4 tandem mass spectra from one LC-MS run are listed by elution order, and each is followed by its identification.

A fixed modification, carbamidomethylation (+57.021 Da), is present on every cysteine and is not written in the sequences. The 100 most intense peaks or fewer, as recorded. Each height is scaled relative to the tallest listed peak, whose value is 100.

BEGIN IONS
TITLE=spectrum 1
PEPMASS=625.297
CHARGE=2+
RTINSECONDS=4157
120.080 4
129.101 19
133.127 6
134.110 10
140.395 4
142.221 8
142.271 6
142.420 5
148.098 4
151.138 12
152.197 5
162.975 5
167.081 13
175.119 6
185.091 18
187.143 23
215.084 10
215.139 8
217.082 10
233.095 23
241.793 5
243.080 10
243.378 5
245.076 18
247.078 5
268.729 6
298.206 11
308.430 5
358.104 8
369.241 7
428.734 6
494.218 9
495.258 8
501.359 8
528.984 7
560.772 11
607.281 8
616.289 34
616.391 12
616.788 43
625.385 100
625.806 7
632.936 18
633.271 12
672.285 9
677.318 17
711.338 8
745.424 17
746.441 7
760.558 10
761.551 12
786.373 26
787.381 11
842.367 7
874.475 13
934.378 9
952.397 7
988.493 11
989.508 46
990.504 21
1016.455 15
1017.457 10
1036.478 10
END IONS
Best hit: EMDEEDK(+4.03)AFK(+4.03)
Certainty: 99%
Mods: a SILAC label on K7 and a SILAC label on K10
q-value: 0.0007
Residues whose order the peaks leave open: none
Ions assigned:
- 120.080: immonium F
- 133.127: y1-18
- 134.110: y1-17
- 151.138: y1
- 217.082: int(DE-28)
- 233.095: a2
- 243.080: b2-18
- 245.076: int(DE)
- 298.206: y2
- 358.104: b3-18
- 369.241: y3
- 428.734: y7-18(2+)
- 495.258: y8(2+)
- 501.359: y4
- 560.772: y9(2+)
- 616.289: precursor-18(2+)
- 616.391: y5
- 616.788: precursor-17(2+)
- 745.424: y6
- 874.475: y7
- 934.378: b8-18
- 952.397: b8
- 989.508: y8
- 990.504: y8+i

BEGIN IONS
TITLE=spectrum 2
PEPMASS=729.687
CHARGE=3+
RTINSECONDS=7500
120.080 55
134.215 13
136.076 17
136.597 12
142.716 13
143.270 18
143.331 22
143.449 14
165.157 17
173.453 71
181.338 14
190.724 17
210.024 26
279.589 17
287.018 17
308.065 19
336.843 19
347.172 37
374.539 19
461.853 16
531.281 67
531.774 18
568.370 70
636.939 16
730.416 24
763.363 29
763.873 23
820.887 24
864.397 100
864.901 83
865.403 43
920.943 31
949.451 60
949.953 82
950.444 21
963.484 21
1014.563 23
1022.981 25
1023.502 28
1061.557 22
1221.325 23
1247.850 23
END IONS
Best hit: AAFGISDSYVDGSSFDPQR(+6.02)R(+6.02)
Certainty: 90%
Mods: a heavy SILAC label on R19 and a heavy SILAC label on R20
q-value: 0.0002
Residues whose order the peaks leave open: S8-D11, G12-D16, P17-R20
Ions assigned:
- 120.080: immonium F
- 136.076: immonium Y
- 347.172: b4
- 531.281: y9(2+)
- 568.370: y4
- 763.363: y13(2+)
- 820.887: y14(2+)
- 864.397: y15(2+)
- 864.901: y15(2+)+i
- 865.403: y15(2+)+2i
- 920.943: y16(2+)
- 949.451: y17(2+)
- 949.953: y17(2+)+i
- 1022.981: y18(2+)
- 1061.557: y9

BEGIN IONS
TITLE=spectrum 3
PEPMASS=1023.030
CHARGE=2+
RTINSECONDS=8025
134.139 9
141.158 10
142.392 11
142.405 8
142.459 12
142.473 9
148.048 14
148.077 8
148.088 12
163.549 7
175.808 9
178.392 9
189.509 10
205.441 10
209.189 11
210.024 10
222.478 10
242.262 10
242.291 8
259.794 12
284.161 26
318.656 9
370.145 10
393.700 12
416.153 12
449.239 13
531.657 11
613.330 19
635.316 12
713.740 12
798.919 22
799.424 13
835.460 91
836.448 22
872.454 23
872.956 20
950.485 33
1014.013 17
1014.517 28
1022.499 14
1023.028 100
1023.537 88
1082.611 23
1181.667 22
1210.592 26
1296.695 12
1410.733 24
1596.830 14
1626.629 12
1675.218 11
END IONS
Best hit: TSIFWNDVK(+4.03)DPVSIEER(+6.02)
Certainty: 99%
Mods: a SILAC label on K9 and a heavy SILAC label on R17
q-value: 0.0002
Residues whose order the peaks leave open: T1-I3, P11-R17
Ions assigned:
- 284.161: b3-18
- 416.153: int(WND)
- 449.239: b4
- 635.316: b5
- 798.919: y13(2+)
- 799.424: y13(2+)+i
- 835.460: y7
- 872.454: y14(2+)
- 872.956: y14(2+)+i
- 950.485: y8
- 1014.013: precursor-18(2+)
- 1014.517: precursor-17(2+)
- 1023.028: precursor(2+)
- 1023.537: precursor(2+)+i
- 1082.611: y9
- 1181.667: y10
- 1210.592: b10
- 1296.695: y11
- 1410.733: y12
- 1596.830: y13

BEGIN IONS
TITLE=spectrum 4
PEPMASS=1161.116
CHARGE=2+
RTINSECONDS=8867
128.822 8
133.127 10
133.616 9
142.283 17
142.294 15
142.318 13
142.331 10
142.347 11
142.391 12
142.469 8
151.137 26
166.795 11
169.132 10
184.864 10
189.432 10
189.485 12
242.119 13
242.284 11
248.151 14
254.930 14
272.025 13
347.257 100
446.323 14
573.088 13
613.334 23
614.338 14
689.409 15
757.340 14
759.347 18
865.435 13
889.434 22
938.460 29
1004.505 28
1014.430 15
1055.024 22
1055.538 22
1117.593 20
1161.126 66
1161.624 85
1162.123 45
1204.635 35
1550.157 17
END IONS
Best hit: DK(+4.03)LDGNELDLSLSDLNEVPVK(+4.03)
Certainty: 85%
Mods: a SILAC label on K2 and a SILAC label on K21
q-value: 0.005
Residues whose order the peaks leave open: D1-K2, L3-L15, N16-E17, P19-V20
Ions assigned:
- 133.127: y1-18
- 151.137: y1
- 248.151: b2
- 347.257: y3
- 446.323: y4
- 689.409: y6
- 759.347: b7-17
- 865.435: b16-17(2+)
- 938.460: b17(2+)

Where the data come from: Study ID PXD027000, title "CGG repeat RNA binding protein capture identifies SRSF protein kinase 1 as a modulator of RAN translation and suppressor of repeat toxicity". Sample: Homo sapiens. Sample details: strain: HEK293T; material: cells; extract: FLAG pull-down of PP7-tagged RNA. Digested with trypsin. Spectra were acquired by HCD fragmentation; the instrument was Orbitrap Fusion.